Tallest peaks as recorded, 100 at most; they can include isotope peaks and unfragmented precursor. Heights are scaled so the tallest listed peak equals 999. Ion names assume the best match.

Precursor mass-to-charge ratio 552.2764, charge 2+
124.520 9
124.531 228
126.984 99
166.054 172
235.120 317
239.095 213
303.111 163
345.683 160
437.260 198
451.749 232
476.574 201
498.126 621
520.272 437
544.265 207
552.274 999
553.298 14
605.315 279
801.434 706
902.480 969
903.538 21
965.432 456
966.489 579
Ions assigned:
y1 166.054
y2 303.111
y8 966.489
b2 235.120
b5 605.315
b7 801.434
y8-CH4SO 902.480
precursor++ 552.274
Match: HPVRDPVHM[+15.9949], 0.99
PTMs: oxidation on M9; Molecular formula: C47H74N16O13S; Calculated mass: 1102.5342 Da; Share of listed intensity explained: 57%; Cleavages seen: 5 of 8; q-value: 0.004; Source protein: Chondroitin sulfate synthase 2 (CHPF, Q8IZ52); Species: Homo sapiens; Observed mass: 1102.538 Da; Residues the ladder does not order: V3-D5, P6-V7

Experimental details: Biological source: Homo sapiens. Conditions of this sample: strain: C1R.B*35:01; material: B-lymphoblastoid cells; genotype: transfected with HLA-B*35:01; treatment: uninfected; extract: HLA class I peptides immunopurified with W6/32 antibody; fraction: pool 2. Measurement was carried out with no protease digestion. The mass spectrometer was Q Exactive.